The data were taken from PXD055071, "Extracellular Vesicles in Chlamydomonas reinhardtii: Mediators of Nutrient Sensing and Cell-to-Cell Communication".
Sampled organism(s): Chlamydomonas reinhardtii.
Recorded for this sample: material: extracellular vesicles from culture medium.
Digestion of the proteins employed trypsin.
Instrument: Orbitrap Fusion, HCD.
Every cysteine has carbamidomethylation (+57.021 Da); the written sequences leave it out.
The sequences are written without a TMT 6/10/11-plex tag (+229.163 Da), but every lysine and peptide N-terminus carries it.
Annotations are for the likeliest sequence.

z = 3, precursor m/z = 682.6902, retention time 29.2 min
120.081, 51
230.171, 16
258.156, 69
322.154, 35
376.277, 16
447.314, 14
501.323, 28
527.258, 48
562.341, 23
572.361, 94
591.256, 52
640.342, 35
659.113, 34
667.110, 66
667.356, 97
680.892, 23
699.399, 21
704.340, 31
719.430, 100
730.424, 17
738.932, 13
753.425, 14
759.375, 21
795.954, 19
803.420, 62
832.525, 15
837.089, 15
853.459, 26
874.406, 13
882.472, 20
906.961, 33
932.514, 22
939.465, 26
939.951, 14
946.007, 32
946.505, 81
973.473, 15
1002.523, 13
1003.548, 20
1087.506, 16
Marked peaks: {"120.081": "immonium F", "230.171": "whole tag", "376.277": "y_1", "447.314": "y_2", "562.341": "y_3", "699.399": "y_4", "759.375": "b_5", "973.473": "b_7", "1087.506": "b_8"}
Top hit: GDLEDVDNLFHDAK (prob. 90%)
Modifications: only the fixed ones
Molecular formula: C84[13C]8H142N20[15N]2O30
Calculated mass: 2045.0471 Da
Mass error: +0.8 ppm
Share of listed intensity explained: 14%
Cleavages seen: 7 of 13
Protein match: RuvB-like helicase (CHLRE_09g414050v5, A8J4W8)
Residues: 427-440
Protein's organism: Chlamydomonas reinhardtii
Precursor neutral mass: 2045.049 Da
Residues the ladder does not order: G1-D5, V6-D7, L9-F10